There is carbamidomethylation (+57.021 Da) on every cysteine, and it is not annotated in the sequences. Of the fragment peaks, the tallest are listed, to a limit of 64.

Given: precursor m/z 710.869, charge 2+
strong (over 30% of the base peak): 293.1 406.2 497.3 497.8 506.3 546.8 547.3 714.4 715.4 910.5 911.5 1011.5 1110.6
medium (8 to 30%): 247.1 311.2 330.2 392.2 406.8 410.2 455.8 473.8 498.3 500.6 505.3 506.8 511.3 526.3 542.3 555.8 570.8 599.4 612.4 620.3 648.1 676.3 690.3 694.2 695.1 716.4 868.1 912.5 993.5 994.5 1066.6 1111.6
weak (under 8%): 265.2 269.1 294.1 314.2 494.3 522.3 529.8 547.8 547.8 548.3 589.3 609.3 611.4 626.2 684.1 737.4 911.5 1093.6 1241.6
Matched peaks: 311.2 (y2 +EY); 410.2 (y3 +V); 511.3 (y4 +T); 599.4 (b5); 714.4 (b6 +D); 406.2 (b7++ +P); 910.5 (b8 +V); 455.8 (b8++); 1011.5 (b9 +T); 506.3 (b9++); 1110.6 (b10 +V); 555.8 (b10++); 620.3 (b11++ +E); 293.1 (y2-H2O); 392.2 (y3-H2O); 494.3 (y4-NH3); 993.5 (b9-H2O); 1093.6 (b10-NH3); 715.4 (b6 13C); 911.5 (b8 13C); 1111.6 (b10 13C)
Best candidate: RLTVEDPVTVEY
Certainty: secure, 99%
Runners-up: none
Matched intensity: 50%
Backbone bonds with an ion: 7 of 11
Protein match: Proteasome subunit alpha type-7 (PSMA7, O14818)
Position in protein: 95-106
Taxon: Homo sapiens
Observed mass: 1419.723 Da

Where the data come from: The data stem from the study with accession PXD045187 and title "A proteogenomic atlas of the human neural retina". Species: Homo sapiens. Conditions of this sample: material: neural retina; clinical group: healthy (no visual impairment). The peptides come from proteins digested with chymotrypsin. The instrument used was timsTOF Pro 2. Expect fragment mass errors of up to 0.5 m/z.